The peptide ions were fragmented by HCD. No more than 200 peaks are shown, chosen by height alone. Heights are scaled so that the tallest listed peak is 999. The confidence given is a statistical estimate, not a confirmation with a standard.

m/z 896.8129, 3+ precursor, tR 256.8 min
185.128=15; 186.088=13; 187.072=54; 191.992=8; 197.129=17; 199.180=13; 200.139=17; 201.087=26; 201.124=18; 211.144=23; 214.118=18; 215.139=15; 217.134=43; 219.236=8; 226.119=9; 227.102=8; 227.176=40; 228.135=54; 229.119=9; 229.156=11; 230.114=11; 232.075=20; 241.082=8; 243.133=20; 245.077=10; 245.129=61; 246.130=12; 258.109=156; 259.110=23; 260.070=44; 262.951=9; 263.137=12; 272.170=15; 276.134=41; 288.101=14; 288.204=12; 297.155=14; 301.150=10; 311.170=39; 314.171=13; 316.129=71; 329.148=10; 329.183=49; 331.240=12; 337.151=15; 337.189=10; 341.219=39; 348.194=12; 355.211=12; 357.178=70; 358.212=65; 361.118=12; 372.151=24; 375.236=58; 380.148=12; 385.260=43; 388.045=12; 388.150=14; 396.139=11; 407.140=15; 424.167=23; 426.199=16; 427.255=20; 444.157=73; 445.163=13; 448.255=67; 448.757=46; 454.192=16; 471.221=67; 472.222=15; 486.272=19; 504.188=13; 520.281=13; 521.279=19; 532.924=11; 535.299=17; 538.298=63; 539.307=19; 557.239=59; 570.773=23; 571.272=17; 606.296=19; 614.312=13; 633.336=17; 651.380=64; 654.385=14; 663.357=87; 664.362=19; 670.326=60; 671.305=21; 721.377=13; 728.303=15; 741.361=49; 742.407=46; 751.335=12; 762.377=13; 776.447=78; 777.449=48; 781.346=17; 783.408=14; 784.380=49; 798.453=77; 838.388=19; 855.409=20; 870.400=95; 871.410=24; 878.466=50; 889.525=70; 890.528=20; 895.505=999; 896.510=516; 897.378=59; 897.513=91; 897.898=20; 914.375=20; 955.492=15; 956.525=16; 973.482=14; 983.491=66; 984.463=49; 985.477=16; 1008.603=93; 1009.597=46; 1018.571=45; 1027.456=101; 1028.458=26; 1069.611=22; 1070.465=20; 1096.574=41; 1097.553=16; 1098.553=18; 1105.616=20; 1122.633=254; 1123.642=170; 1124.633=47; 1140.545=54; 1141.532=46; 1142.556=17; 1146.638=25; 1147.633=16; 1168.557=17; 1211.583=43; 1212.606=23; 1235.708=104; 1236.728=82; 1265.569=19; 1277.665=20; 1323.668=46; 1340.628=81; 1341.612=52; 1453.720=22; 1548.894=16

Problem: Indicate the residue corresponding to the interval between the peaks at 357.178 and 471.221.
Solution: For a gap of 114.043, the match is asparagine (N), with residue mass 114.043.

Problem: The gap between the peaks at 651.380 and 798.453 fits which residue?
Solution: The match is phenylalanine (F): gap 147.073, residue mass 147.068.

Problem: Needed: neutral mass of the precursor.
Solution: From (m/z − 1.00728) × 3 we get 2687.417 Da.

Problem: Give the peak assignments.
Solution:
* 185.128 = internal LA
* 187.072 = b2
* 199.180 = internal LL-CO
* 200.139 = internal LN-CO
* 201.087 = internal AE
* 201.124 = internal SL
* 211.144 = internal IP
* 214.118 = internal VN
* 215.139 = internal EL-CO
* 217.134 = internal PF-CO
* 227.176 = internal LL
* 228.135 = internal LN
* 230.114 = a3
* 243.133 = internal EL
* 245.129 = internal PF
* 246.130 = internal PF 13C
* 258.109 = b3
* 259.110 = b3 13C
* 288.204 = y2
* 311.170 = internal VNP
* 314.171 = internal LAE
* 329.183 = a4
* 341.219 = internal LLN
* 357.178 = b4
* 358.212 = y3-NH3
* 375.236 = y3
* 427.255 = internal ELLA
* 444.157 = internal PC[Carbamidomethyl]GE
* 445.163 = internal PC[Carbamidomethyl]GE 13C
* 448.255 = y7(2+)
* 448.757 = y7(2+) 13C
* 454.192 = b5-NH3
* 471.221 = b5
* 472.222 = b5 13C
* 520.281 = y4-H2O
* 521.279 = y4-NH3
* 538.298 = y4
* 557.239 = internal PC[Carbamidomethyl]GEL
* 651.380 = y5
* 670.326 = internal PC[Carbamidomethyl]GELL
* 728.303 = b7
* 798.453 = y6
* 878.466 = y7-NH3
* 914.375 = b9
* 1008.603 = y8
* 1027.456 = b10
* 1028.458 = b10 13C
* 1105.616 = y9-NH3
* 1122.633 = y9
* 1123.642 = y9 13C
* 1140.545 = b11
* 1211.583 = b12
* 1235.708 = y10
* 1340.628 = b13
* 1453.720 = b14
* 1548.894 = y13

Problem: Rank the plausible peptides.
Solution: ADAVNPC[Carbamidomethyl]GELLAELLNIPFLYSLR (confidence 99%)